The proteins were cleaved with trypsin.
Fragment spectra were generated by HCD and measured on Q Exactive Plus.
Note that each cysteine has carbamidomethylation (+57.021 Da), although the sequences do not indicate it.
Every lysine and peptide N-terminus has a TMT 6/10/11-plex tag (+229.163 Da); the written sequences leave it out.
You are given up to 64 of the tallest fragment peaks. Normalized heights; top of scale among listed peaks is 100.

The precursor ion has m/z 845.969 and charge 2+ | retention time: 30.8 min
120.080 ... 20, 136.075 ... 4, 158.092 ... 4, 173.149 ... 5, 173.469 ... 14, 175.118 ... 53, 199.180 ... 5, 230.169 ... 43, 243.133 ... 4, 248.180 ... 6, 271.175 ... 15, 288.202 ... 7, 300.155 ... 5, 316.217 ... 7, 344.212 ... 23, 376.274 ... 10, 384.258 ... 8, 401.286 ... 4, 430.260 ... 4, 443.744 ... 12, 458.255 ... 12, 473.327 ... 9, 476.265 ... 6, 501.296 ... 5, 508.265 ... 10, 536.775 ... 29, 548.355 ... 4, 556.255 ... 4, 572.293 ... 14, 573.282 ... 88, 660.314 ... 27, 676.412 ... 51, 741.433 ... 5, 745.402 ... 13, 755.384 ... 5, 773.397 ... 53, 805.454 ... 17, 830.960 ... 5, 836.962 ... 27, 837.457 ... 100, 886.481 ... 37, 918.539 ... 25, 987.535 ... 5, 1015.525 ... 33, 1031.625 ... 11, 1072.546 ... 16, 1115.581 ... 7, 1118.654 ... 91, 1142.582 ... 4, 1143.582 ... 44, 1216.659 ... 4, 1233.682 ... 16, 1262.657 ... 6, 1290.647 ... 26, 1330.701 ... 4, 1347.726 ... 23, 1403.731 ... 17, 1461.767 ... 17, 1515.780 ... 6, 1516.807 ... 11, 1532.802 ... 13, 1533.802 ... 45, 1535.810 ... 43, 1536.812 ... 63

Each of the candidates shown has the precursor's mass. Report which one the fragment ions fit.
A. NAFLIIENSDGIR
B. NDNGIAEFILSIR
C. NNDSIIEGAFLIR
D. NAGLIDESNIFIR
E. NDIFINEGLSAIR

C (NNDSIIEGAFLIR). Matched fragment ions of the b and y series: 6 for A, 8 for B, 23 for C, 8 for D and 6 for E.

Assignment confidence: 99%
Peak assignments: 120.080 imm. F, 158.092 y1-17, 175.118 y1, 230.169 tag ion, 243.133 internal-IE, 271.175 y2-17, 288.202 y2, 300.155 internal-IEG, 316.217 a1, 344.212 b1, 384.258 y3-17, 401.286 y3, 430.260 a2, 458.255 b2, 548.355 y4, 556.255 b3-17, 573.282 b3, 660.314 b4, 676.412 y6, 745.402 a5, 755.384 b5-18, 773.397 b5, 805.454 y7, 836.962 parent-18^2, 837.457 parent-17^2, 886.481 b6, 918.539 y8, 987.535 a7, 1015.525 b7, 1031.625 y9, 1072.546 b8, 1115.581 a9, 1118.654 y10, 1143.582 b9, 1216.659 y11-17, 1233.682 y11, 1262.657 a10, 1290.647 b10, 1330.701 y12-17, 1347.726 y12, 1403.731 b11, 1516.807 b12